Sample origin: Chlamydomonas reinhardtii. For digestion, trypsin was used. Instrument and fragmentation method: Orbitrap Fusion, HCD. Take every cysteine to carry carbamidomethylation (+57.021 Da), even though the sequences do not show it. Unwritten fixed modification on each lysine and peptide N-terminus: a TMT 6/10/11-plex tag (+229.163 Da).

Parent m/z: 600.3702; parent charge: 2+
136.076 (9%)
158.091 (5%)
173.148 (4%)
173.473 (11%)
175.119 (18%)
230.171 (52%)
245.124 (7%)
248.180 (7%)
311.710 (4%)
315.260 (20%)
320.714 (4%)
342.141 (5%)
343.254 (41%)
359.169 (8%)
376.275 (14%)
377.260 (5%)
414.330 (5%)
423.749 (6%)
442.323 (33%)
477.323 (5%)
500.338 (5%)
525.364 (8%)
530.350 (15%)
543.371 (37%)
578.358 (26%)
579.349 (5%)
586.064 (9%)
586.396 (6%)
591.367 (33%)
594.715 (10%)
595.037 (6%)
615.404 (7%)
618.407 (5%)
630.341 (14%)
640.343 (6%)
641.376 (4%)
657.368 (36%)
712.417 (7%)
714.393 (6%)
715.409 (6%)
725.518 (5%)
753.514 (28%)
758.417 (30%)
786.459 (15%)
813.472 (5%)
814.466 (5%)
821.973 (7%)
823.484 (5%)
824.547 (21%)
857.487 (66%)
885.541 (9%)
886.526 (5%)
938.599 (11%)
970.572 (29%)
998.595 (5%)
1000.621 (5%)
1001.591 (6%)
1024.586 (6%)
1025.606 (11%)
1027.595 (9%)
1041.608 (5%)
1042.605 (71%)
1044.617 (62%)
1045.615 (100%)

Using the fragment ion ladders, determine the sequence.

Precursor m/z 600.3702 at 2+ works out to 1198.726 Da neutral mass.

Take water plus a proton (19.018) as the start and read the y series from the C-terminus:
y1 175.119: +156.101 = R
y 657.368: +482.249 = a gap (residues unknown)
y 758.417: +101.049 = T
y 857.487: +99.070 = V
From the final y ion to the full peptide (MH+): 342.25 = L/I with the terminal +229.16

The b ions, taken from the N-terminus, build up from a proton (1.007):
b1 343.254: +342.247 = L/I with the terminal +229.16
b2 442.323: +99.069 = V
b3 543.371: +101.048 = T
b5 753.514: +210.143 = possibly L/I + P
b6 824.547: +71.033 = A
b7 938.599: +114.052 = N
The gap from the last b ion to the whole peptide (MH+, less water) is 243.12, which corresponds to possibly R + S

From b 938.599, y 175.119 and the neutral mass: 87.02 = S

These singly charged ions give only part of the sequence: LVT<210.143>ANSR. Read L as L or I.

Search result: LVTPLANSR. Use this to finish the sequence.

210.143 = PL (calculated 210.137)
Calculated mass 1198.724 Da; observed 1198.726 Da.

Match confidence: 99%
Annotation:
y1-NH3 158.091
y1 175.119
whole tag 230.171
y2-NH3 245.124
a1 315.260
b1 343.254
y3-NH3 359.169
a2 414.330
b2 442.323
b3-H2O 525.364
b3 543.371
precursor-H2O^2 591.367
y6-NH3 640.343
y6 657.368
a5 725.518
b5 753.514
y7 758.417
b6 824.547
y8 857.487
b7 938.599